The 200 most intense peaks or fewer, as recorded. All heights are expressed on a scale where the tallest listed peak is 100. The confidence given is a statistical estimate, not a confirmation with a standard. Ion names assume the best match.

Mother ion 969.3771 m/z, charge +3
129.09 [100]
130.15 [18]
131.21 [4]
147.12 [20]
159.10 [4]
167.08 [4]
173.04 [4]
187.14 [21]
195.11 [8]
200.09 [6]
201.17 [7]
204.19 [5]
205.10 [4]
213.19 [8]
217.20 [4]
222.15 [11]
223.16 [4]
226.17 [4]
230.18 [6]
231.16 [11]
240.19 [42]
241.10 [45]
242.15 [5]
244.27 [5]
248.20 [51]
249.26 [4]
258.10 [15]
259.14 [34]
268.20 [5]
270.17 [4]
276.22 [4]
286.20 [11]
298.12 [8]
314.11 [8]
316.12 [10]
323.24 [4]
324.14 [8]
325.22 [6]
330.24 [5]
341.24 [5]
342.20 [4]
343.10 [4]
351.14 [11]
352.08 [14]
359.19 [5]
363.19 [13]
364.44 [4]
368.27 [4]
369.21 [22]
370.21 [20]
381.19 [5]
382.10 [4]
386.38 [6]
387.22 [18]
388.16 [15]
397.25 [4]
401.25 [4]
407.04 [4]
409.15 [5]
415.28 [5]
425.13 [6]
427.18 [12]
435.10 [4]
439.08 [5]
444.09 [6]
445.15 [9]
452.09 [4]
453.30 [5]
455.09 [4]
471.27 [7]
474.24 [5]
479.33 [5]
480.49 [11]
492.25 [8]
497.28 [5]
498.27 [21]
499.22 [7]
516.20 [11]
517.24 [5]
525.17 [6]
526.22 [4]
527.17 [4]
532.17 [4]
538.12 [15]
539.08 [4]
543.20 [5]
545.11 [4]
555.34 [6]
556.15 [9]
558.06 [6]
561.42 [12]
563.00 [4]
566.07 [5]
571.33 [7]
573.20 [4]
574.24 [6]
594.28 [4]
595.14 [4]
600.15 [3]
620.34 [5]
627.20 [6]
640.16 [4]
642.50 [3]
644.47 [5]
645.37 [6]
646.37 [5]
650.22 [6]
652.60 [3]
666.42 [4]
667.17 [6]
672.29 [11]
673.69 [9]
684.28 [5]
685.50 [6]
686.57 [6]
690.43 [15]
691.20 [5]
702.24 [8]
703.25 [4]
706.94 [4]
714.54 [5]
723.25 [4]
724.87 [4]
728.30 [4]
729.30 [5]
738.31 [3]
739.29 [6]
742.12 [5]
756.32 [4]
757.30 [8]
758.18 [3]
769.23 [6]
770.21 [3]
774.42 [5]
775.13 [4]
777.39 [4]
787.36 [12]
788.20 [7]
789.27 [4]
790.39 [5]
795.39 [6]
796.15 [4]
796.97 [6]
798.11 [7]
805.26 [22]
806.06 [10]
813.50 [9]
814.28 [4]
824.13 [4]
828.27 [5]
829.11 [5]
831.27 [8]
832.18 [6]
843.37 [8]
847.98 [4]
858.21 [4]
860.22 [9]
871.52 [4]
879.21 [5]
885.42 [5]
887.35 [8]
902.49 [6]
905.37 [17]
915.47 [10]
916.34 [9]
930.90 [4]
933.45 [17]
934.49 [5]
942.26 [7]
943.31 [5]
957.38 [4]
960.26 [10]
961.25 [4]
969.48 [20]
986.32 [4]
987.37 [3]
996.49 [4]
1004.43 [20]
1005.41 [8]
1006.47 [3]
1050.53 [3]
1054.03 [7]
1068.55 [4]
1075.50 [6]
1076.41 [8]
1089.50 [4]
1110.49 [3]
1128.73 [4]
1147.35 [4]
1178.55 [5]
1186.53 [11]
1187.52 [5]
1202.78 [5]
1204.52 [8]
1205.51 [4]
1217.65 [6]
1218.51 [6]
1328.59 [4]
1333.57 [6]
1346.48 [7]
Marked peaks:
  129.09 y1-H2O
  147.12 y1
  231.16 y2-NH3
  240.19 b2-H2O
  241.10 b2-NH3
  248.20 y2
  258.10 b2
  359.19 a3
  363.19 y3
  369.21 b3-H2O
  387.22 b3
  492.25 y4
  498.27 b4-H2O
  516.20 b4
  556.15 b5-NH3
  673.69 b12²⁺
  702.24 b6
  703.25 b6 M+1
  805.26 y7-H3PO4
  831.27 b7
  933.45 y8-H3PO4
  934.49 y8-H3PO4 M+1
  960.26 b8
  961.25 b8 M+1
  1004.43 y9-H3PO4
  1005.41 y9-H3PO4 M+1
  1075.50 y10-H3PO4
  1089.50 b9
  1204.52 y11-H3PO4
  1205.51 y11-H3PO4 M+1
  1333.57 y12-H3PO4
  1346.48 b12
Candidate: EKEEGEEEEGAEEEEAAKDES[+79.9663]EDTK
Estimated confidence: 0.99
Calculated monoisotopic mass: 2905.1034 Da; Error: +2.1 ppm; From protein: Neurofilament light polypeptide (Nefl, P08551); Location: 483-507; Residues the ladder does not order: E1-K2, G5-E6, G10-E12, E13-S21

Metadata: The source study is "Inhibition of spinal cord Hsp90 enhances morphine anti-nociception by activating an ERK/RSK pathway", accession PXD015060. Sample origin: Mus musculus. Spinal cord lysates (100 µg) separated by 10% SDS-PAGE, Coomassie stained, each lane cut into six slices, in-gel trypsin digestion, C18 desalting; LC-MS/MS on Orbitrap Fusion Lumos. The sample: material: spinal cord lysate; extract: SDS-PAGE gel slice, in-gel trypsin digest. Data acquired on Orbitrap Fusion Lumos. MS2 resolution: low (0.5 m/z tolerance).